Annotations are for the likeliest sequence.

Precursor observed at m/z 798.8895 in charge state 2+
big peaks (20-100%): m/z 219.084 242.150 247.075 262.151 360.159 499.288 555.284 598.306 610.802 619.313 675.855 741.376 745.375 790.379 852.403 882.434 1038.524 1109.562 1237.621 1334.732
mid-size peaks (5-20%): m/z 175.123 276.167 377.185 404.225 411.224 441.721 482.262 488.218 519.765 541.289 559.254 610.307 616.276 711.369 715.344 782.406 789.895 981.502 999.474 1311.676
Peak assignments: 276.167: y2 +TR, 404.225: y3 +Q, 541.289: y4 +H, 598.306: y5 +G, 745.375: y6 +F, 882.434: y7 +H, 441.721: y7^2+, 981.502: y8 +V, 1038.524: y9 +G, 519.765: y9^2+, 1109.562: y10 +A, 555.284: y10^2+, 1237.621: y11 +Q, 619.313: y11^2+, 675.855: y12^2+ +L, 741.376: y13^2+ +M, 247.075: b2 +DM, 360.159: b3 +L, 488.218: b4 +Q, 559.254: b5 +A, 616.276: b6 +G, 715.344: b7 +V, 852.403: b8 +H, 999.474: b9 +F, 610.307: y11-H2O^2+, 610.802: y11-NH3^2+, 790.379: precursor-NH3^2+, 242.150: internal-LQ
Peptide call: DMLQAGVHFGHQTR
Match confidence: very strong, 99%
Elemental formula: C68H105N23O20S
Calculated mass: 1595.7627 Da
Matched intensity: 81%
Bond coverage: 12 of 13
From protein: Small ribosomal subunit protein uS2 (rpsB, Q7N8P7)
Residues: 8-21
Order not fixed by the main ion series: T13-R14

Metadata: Sample organism: Photorhabdus laumondii. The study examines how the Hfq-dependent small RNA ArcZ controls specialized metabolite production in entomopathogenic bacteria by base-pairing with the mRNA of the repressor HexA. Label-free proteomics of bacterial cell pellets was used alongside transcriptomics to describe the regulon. Proteins were cut into peptides with trypsin. Spectrometer: Q Exactive.